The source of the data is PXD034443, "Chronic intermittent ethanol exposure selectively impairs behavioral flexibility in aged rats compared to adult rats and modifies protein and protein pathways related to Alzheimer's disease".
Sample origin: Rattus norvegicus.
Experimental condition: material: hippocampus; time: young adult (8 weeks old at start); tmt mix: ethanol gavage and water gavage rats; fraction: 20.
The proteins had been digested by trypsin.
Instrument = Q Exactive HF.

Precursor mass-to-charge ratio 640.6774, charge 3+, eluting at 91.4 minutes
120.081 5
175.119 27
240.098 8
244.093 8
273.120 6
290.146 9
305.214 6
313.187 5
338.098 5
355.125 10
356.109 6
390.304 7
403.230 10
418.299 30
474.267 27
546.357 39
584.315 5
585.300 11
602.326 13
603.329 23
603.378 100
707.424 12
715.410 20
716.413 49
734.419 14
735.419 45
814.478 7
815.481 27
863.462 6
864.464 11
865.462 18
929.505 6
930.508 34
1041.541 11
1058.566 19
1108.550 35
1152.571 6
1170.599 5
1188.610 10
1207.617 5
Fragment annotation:
m/z 175.119: y1 +R
m/z 290.146: y2 +D
m/z 403.230: y3 +I
m/z 474.267: y4 +A
m/z 602.326: y5 +Q
m/z 715.410: y6 +L
m/z 814.478: y7 +V
m/z 929.505: y8 +D
m/z 418.299: b1 +(+304.21)-L
m/z 546.357: b2 +Q
m/z 603.378: b3 +G
m/z 734.419: b4 +M
m/z 863.462: b5 +E
m/z 273.120: y2-17
m/z 584.315: y5-18
m/z 585.300: y5-17
m/z 716.413: b4-18
m/z 390.304: a1
m/z 244.093: internal QD
m/z 313.187: internal LQA
m/z 305.214: intact tag
Matches:
1. (+304.21)-LQGMEQDVLQAIDR	0.99
Modifications: a TMTpro tag on the N-terminus
Molecular formula: C75[13C]7H139N21[15N]2O27S
Theoretical neutral mass: 1919.0107 Da
Mass error: -0.2 ppm
Cleavages seen: 13 of 13
Order not shown by the fragments: none